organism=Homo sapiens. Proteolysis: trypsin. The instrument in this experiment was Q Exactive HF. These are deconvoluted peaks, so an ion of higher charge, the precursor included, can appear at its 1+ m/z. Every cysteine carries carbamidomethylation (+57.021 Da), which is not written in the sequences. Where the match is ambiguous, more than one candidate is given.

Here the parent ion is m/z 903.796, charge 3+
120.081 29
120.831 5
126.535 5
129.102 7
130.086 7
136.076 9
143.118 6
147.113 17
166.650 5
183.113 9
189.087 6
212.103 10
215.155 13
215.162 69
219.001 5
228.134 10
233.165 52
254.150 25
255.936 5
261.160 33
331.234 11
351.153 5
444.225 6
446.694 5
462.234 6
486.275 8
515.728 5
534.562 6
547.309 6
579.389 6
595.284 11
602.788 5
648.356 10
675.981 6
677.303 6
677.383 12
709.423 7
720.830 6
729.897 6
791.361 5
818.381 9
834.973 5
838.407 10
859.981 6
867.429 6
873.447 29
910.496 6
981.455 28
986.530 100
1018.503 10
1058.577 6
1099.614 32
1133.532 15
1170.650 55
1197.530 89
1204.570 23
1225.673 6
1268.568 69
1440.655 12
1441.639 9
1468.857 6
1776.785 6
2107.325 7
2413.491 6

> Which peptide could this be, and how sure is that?
FISNPNSIILAVTAAN[+0.9840]TDM[+15.9949]ATSEALK
Estimated confidence: 98%

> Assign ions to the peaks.
120.081,imm F
129.102,y1-H2O
130.086,y1-NH3
147.113,y1
189.087,internal-TS
212.103,internal-NP
233.165,a2
261.160,b2
331.234,y3
444.225,b4-H2O
462.234,b4
547.309,y5
648.356,y6
720.830,y14 2+
873.447,b8
981.455,y9
986.530,b9
1018.503,y10-CH4SO
1099.614,b10
1133.532,y11-CH4SO
1170.650,b11
1197.530,y11
1204.570,y12-CH4SO
1268.568,y12
1440.655,y14

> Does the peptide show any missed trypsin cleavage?
Missed cleavages: none.

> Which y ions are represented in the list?
y1, y3, y5, y6, y9, y11, y12 and y14.